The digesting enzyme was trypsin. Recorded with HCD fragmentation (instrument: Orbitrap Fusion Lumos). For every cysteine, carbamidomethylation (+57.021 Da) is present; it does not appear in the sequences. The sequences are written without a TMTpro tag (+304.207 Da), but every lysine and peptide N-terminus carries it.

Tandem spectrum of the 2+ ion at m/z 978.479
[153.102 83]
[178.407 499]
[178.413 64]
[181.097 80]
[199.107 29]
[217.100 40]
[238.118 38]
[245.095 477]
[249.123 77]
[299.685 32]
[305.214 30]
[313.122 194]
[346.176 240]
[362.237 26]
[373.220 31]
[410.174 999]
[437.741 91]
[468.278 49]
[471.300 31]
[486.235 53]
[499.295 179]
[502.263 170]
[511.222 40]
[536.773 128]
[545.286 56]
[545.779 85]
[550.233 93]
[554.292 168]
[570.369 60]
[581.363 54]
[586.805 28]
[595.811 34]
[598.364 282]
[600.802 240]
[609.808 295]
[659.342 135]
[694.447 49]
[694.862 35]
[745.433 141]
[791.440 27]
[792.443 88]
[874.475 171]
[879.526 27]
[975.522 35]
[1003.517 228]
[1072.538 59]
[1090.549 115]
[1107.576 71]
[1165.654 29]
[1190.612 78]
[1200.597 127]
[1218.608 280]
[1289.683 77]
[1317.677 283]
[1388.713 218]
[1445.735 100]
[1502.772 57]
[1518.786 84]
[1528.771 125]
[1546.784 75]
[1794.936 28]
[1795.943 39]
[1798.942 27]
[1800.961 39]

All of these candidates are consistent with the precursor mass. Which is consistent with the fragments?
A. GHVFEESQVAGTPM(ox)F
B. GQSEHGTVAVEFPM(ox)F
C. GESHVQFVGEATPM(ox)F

A. How many b and y ions does each candidate match? 19 for A, 4 for B and 7 for C.

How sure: 0.99
Fragment annotation:
313.122	y2 +M(ox)F
410.174	y3 +P
511.222	y4 +T
362.237	b1 +G
499.295	b2 +H
598.364	b3 +V
745.433	b4 +F
874.475	b5 +E
1003.517	b6 +E
1090.549	b7 +S
545.779	b7^2
1218.608	b8 +Q
609.808	b8^2
1317.677	b9 +V
659.342	b9^2
1388.713	b10 +A
694.862	b10^2
1445.735	b11 +G
1546.784	b12 +T
249.123	y2-CH4SO
346.176	y3-CH4SO
550.233	y5-H2O
1072.538	b7-H2O
536.773	b7-H2O^2
1200.597	b8-H2O
600.802	b8-H2O^2
1528.771	b12-H2O
471.300	a2
570.369	a3
975.522	a6
1190.612	a8
1289.683	a9
1518.786	a12
181.097	internal TP-H2O
199.107	internal TP
217.100	internal PM(ox)-CO
245.095	internal PM(ox)
305.214	intact tag